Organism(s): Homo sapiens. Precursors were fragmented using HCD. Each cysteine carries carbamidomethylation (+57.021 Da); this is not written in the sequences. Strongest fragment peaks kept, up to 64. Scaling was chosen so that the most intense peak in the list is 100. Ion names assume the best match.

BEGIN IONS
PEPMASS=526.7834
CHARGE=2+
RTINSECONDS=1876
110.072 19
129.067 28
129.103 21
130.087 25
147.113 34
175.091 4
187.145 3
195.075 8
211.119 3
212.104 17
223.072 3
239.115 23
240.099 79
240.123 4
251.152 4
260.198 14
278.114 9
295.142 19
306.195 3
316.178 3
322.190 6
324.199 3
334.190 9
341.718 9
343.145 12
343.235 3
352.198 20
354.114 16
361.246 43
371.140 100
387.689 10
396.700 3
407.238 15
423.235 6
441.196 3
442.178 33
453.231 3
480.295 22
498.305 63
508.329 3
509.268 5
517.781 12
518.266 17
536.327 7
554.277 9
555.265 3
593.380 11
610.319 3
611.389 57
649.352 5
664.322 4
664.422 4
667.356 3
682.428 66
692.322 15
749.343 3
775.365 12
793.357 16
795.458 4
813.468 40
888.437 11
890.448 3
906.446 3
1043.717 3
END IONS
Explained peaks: Imm-H 110.072 | y1-H2O 129.103 | y1-NH3 130.087 | y1 147.113 | HT-CO internal 211.119 | a2 212.104 | b2-NH3 223.072 | HT internal 239.115 | b2 240.099 | LH internal 251.152 | y2 260.198 | y5^2+ 306.195 | ALH internal 322.190 | LHT-H2O internal 334.190 | y6^2+ 341.718 | a3 343.145 | y3-H2O 343.235 | LHT internal 352.198 | b3-NH3 354.114 | y3 361.246 | b3 371.140 | y7^2+ 407.238 | ALHT internal 423.235 | b4 442.178 | MALH internal 453.231 | y4-H2O 480.295 | y4 498.305 | precursor-H2O^2+ 517.781 | precursor-NH3^2+ 518.266 | b5 555.265 | y5-H2O 593.380 | y5 611.389 | a6 664.322 | y6-H2O 664.422 | y6 682.428 | b6 692.322 | b7-H2O 775.365 | y7-H2O 795.458 | y7 813.468 | b8-H2O 888.437 | b8 906.446
Candidate peptides:
1. [Gln->pyro-Glu]-QQMALHTLK (prob. 99%)
Mods: cyclisation to pyroglutamate on the N-terminus
Molecular formula: C46H77N13O13S
Calculated mass: 1051.5485 Da
Bond coverage: 7 of 8
Protein match: Spermatogenesis-associated protein 20 (SPATA20, Q8TB22)
Residues: 294-302
Species: Homo sapiens
Measured neutral mass: 1051.552 Da
Residues whose order the peaks leave open: Q1-Q2